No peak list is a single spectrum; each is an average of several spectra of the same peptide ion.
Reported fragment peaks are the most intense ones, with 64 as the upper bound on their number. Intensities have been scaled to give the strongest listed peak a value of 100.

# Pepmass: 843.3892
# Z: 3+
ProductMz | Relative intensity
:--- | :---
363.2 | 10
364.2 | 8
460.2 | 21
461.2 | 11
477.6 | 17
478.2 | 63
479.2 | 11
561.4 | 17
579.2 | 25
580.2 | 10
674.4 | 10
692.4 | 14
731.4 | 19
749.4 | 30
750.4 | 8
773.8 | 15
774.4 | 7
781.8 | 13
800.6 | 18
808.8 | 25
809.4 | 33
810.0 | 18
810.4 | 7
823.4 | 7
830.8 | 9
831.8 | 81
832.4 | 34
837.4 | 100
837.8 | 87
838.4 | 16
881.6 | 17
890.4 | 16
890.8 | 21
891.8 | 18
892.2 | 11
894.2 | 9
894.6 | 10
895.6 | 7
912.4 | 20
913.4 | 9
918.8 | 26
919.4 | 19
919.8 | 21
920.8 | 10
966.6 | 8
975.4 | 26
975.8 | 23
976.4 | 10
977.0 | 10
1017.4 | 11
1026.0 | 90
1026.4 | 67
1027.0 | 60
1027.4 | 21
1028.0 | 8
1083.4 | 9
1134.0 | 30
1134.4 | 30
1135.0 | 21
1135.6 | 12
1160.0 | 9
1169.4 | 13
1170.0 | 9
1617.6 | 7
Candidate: LGPVSDEEMDMLDLAYGLTDTSR
Confidence: probable, 90%
Modified residues: none | Theoretical neutral mass: 2527.1458 Da | Bonds covered: 8 of 22 | Residues the ladder does not order: L1-L14, S22-R23
Fragment annotation:
  837.4 parent-H2O+++
  1026.0 b19++
  478.2 y4
  1134.0 b21++
  749.4 y7
  975.4 b18++
  918.8 b17++
  579.2 y5
  808.8 b15++
  890.8 b16++
  460.2 y4-H2O
  912.4 y8
  731.4 y7-H2O
  881.6 b16-H2O++
  773.8 b14++
  692.4 y6
  479.2 y4 13C
  674.4 y6-H2O
  363.2 y3
  580.2 y5 13C
  1083.4 b20++
  913.4 y8 13C
  750.4 y7 13C

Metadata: The sample was sourced from Danio rerio. Fragment ions were generated by CID. Expect fragment mass errors of up to 0.5 m/z.